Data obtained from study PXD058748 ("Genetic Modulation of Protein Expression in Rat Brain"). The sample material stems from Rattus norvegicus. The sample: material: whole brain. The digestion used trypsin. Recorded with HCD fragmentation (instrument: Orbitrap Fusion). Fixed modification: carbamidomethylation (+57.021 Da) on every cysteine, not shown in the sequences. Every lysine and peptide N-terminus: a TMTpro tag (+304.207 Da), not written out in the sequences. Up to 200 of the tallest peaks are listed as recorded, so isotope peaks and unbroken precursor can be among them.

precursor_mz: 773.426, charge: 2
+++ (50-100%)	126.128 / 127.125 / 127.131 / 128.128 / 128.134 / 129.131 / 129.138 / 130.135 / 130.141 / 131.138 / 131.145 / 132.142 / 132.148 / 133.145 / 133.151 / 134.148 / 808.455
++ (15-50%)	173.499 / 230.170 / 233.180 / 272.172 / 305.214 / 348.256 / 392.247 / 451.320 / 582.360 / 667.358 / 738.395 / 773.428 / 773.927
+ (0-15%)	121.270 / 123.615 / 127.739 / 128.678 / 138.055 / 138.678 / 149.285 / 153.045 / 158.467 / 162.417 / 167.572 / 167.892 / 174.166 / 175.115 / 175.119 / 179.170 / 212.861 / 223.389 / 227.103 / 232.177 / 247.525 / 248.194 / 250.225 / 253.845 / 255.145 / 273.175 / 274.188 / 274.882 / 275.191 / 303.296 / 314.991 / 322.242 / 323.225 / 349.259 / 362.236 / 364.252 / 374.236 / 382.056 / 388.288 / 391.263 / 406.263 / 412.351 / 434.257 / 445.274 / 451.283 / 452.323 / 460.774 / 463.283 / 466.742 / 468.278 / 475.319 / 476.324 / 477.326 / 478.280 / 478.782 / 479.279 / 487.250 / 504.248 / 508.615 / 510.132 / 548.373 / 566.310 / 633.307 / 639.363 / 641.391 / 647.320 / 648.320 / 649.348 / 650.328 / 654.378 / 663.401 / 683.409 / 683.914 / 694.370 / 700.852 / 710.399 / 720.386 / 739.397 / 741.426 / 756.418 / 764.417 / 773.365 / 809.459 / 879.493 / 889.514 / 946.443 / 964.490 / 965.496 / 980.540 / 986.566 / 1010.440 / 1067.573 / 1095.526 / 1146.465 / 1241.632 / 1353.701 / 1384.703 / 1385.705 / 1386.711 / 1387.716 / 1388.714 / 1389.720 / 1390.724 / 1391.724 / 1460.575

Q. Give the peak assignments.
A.
reporter ion: 133.145
reporter ion: 130.141
reporter ion: 128.128
reporter ion: 131.138
reporter ion: 128.134
reporter ion: 129.131
reporter ion: 132.148
reporter ion: 127.131
reporter ion: 130.135
reporter ion: 133.151
reporter ion: 131.145
reporter ion: 129.138
reporter ion: 127.125
reporter ion: 126.128
reporter ion: 132.142
y4: 808.455
reporter ion: 134.148
prec^2: 773.428
b5: 738.395
y1: 451.320
whole tag: 305.214
b4: 667.358
b1: 392.247
y2: 582.360
prec^2 M+1: 773.927
y5: 879.493
b7: 964.490
b3: 566.310
a1: 364.252
y4 M+1: 809.459
b5-H2O: 720.386
a5: 710.399
b4-H2O: 649.348
y3-NH3: 694.370
b5 M+1: 739.397
y1 M+1: 452.323
a4: 639.363
y7: 1067.573
b7 M+1: 965.496
prec-H2O^2: 764.417
y6: 980.540
b8: 1095.526
a2: 451.283

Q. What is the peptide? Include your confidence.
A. SSSTAPEMK, 99%

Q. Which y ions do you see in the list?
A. y1, y2, y4, y5, y6 and y7.